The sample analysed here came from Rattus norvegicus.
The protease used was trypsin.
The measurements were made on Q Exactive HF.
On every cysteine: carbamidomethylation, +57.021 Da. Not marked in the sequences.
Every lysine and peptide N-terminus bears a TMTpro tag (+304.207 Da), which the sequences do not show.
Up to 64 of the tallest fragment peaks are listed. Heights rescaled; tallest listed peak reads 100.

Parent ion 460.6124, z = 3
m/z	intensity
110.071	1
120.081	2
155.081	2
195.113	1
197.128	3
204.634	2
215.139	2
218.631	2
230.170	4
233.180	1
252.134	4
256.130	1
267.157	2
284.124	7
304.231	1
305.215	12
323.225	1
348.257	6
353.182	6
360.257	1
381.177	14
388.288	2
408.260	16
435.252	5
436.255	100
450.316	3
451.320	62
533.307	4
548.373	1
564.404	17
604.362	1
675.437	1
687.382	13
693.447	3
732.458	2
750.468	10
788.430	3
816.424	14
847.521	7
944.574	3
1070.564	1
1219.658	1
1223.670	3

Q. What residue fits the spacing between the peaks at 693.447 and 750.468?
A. The interval measures 57.021 and matches glycine (G), residue mass 57.021.

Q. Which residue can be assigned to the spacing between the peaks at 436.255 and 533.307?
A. The two peaks differ by 97.052; this matches proline (P), residue mass 97.053.

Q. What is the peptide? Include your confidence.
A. MPPGEIK - very strong

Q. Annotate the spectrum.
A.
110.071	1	unassigned
120.081	2	unassigned
155.081	2	int(PG)
195.113	1	int(PP)
197.128	3	unassigned
204.634	2	unassigned
215.139	2	unassigned
218.631	2	unassigned
230.170	4	unassigned
233.180	1	unassigned
252.134	4	int(PPG)
256.130	1	unassigned
267.157	2	unassigned
284.124	7	int(PGE)
304.231	1	unassigned
305.215	12	cleaved tag
323.225	1	unassigned
348.257	6	unassigned
353.182	6	unassigned
360.257	1	unassigned
381.177	14	int(PPGE)
388.288	2	unassigned
408.260	16	a1
435.252	5	unassigned
436.255	100	b1
450.316	3	unassigned
451.320	62	y1
533.307	4	b2
548.373	1	unassigned
564.404	17	y2
604.362	1	unassigned
675.437	1	y3-H2O
687.382	13	b4
693.447	3	y3
732.458	2	y4-H2O
750.468	10	y4
788.430	3	a5
816.424	14	b5
847.521	7	y5
944.574	3	y6
1070.564	1	unassigned
1219.658	1	unassigned
1223.670	3	unassigned

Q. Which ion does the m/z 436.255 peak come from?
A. You are looking at b1 at m/z 436.255, which corresponds to the first residue (M), charge 1+.

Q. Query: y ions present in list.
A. y1, y2, y3, y4, y5 and y6.

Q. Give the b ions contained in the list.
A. b1, b2, b4 and b5.

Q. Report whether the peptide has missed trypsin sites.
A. It has none.